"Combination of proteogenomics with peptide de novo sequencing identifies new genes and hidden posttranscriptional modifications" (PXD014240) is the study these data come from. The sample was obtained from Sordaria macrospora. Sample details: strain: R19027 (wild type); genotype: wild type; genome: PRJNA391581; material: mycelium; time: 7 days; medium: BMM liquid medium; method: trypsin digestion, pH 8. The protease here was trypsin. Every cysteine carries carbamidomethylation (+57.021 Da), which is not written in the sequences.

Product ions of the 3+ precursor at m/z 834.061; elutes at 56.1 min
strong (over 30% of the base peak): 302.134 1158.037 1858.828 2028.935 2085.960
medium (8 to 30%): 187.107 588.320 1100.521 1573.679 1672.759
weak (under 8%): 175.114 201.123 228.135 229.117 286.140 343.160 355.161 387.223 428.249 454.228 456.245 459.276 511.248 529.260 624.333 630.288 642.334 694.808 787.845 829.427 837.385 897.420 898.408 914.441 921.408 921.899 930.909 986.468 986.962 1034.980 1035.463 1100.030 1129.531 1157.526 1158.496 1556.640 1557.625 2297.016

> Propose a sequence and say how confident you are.
SVDLGGIWVGEEESQPNDEQRR (secure)

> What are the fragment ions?
187.107 b2, 201.123 DL-CO internal, 228.135 LGG internal, 229.117 DL internal, 286.140 DLG internal, 302.134 b3, 343.160 DLGG internal, 454.228 b5-H2O, 459.276 y3, 511.248 b6-H2O, 529.260 b6, 588.320 y4, 624.333 b7-H2O, 897.420 y7-NH3, 914.441 y7, 921.408 y15-NH3^2, 986.468 y16^2, 1100.030 y19^2, 1129.531 y9, 1157.526 y20^2, 1556.640 y13-NH3, 1573.679 y13, 1672.759 y14, 1858.828 y15, 2028.935 y17, 2085.960 y18, 2297.016 y20-NH3

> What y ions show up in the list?
y3, y4, y7, y9, y13, y14, y15, y16, y17, y18, y19 and y20.

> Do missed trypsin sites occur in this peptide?
Yes, 1; the enzyme did not cut after R21.